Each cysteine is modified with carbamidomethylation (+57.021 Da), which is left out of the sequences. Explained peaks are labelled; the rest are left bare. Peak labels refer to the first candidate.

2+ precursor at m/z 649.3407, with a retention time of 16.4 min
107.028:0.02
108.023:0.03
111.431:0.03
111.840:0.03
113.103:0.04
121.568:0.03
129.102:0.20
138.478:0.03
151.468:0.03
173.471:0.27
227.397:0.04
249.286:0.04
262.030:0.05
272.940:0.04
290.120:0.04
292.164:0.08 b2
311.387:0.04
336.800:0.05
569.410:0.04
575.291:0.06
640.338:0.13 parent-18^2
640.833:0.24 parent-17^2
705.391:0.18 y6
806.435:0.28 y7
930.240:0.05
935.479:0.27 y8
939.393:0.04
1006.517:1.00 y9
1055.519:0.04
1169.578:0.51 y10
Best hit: KYAETTQSITR 99%
Chemical formula: C55H92N16O20; Calculated monoisotopic mass: 1296.6674 Da; Explained intensity: 68%; Cleavages seen: 5 of 10; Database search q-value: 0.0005; Precursor neutral mass: 1296.667 Da

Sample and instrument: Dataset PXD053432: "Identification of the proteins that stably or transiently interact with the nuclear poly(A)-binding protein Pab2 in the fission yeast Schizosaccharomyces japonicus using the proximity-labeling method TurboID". Sample from Schizosaccharomyces japonicus. Sample conditions: material: vegetative cells; genotype: parental strain (untagged); treatment: no bait (parental control); extract: streptavidin enrichment of biotinylated proteins. Protein digestion was performed with trypsin. Spectra from Orbitrap Fusion, fragmentation method HCD.